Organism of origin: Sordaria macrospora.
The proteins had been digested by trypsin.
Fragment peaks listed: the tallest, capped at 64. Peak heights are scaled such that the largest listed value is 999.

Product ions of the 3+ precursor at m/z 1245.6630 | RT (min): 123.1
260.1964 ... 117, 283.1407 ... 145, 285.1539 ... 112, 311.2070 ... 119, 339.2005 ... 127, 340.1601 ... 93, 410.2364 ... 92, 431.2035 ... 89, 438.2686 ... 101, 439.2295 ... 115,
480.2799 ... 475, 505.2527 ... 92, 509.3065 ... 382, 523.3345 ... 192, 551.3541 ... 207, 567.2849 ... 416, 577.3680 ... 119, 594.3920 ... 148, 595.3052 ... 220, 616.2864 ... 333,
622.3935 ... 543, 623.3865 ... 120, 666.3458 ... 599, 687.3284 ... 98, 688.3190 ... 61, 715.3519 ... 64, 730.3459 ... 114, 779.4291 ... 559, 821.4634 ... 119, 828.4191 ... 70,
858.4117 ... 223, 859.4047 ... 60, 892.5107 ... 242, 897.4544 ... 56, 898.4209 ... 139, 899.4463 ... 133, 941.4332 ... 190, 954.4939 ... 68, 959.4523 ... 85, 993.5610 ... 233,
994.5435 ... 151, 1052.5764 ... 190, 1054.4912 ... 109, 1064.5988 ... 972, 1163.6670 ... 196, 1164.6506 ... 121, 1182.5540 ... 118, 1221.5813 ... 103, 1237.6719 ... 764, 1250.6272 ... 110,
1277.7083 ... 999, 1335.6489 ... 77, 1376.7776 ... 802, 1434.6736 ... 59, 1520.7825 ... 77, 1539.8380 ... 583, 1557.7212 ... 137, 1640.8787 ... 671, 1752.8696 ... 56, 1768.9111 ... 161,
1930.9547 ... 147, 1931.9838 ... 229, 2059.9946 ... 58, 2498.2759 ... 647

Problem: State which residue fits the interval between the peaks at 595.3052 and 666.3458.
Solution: The gap comes to 71.0406. The residue that fits is alanine (A), residue mass 71.0371.

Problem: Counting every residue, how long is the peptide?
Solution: It contains 35 residues.

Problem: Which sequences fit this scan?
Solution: VLAGPIAPWFGQPGQGVQYQTYVNVATLIADGYLK (0.99)

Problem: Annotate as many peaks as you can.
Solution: 1277.71 (y12); 1064.60 (y10); 1376.78 (y13); 1237.67 (b12); 1640.88 (y15); 2498.28 (y23); 666.35 (y6); 1539.84 (y14); 779.43 (y7); 622.39 (b7); 480.28 (y4); 567.28 (internal PGQGVQ); 616.29 (internal PWFGQ); 892.51 (y8); 993.56 (y9); 595.31 (y5); 551.35 (b6); 1163.67 (y11); 594.39 (a7); 283.14 (internal GQP); 339.20 (internal LAGP); 260.20 (y2); 439.23 (internal PGQGV); 285.15 (internal QGV); 438.27 (b5); 340.16 (internal GQPG); 431.20 (internal PWF)

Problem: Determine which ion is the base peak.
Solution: m/z 1277.7083 represents y12, namely the last 12 residues (NVATLIADGYLK), charge 1+.

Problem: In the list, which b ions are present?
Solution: b5, b6, b7 and b12.